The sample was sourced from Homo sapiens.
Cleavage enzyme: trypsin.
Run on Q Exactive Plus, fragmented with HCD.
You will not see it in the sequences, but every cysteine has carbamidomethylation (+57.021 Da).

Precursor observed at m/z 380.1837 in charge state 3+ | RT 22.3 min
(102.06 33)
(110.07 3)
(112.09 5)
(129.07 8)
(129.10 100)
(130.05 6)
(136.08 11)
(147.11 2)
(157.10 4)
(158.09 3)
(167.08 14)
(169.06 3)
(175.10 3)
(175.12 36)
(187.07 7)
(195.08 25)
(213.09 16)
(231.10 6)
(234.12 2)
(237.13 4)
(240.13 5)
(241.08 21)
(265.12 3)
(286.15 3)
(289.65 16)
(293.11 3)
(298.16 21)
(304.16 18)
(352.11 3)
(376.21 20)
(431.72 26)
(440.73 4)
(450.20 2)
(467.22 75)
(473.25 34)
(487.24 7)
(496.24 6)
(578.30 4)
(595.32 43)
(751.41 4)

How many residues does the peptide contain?
9 residues.

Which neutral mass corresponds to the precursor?
1137.529 Da, from (m/z − 1.00728) × 3.

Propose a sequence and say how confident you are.
EEEGVKYER (almost certain, 99%)

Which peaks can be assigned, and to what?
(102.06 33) [a(1)]
(110.07 3) [unassigned]
(112.09 5) [imm. R-17]
(129.07 8) [unassigned]
(129.10 100) [int GV-28]
(130.05 6) [unassigned]
(136.08 11) [imm. Y]
(147.11 2) [unassigned]
(157.10 4) [int GV]
(158.09 3) [y(1)-17]
(167.08 14) [unassigned]
(169.06 3) [int EG-18]
(175.10 3) [unassigned]
(175.12 36) [y(1)]
(187.07 7) [int EG]
(195.08 25) [unassigned]
(213.09 16) [unassigned]
(231.10 6) [a(2)]
(234.12 2) [y(3)(2+)]
(237.13 4) [unassigned]
(240.13 5) [unassigned]
(241.08 21) [b(2)-18]
(265.12 3) [int YE-28]
(286.15 3) [unassigned]
(289.65 16) [y(4)-17(2+)]
(293.11 3) [int YE]
(298.16 21) [y(4)(2+)]
(304.16 18) [y(2)]
(352.11 3) [unassigned]
(376.21 20) [y(6)(2+)]
(431.72 26) [y(7)-18(2+)]
(440.73 4) [y(7)(2+)]
(450.20 2) [y(3)-17]
(467.22 75) [y(3)]
(473.25 34) [unassigned]
(487.24 7) [unassigned]
(496.24 6) [y(8)-18(2+)]
(578.30 4) [y(4)-17]
(595.32 43) [y(4)]
(751.41 4) [y(6)]

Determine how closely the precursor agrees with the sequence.
By calculation the m/z is 380.1840, which means an error of -0.8 ppm.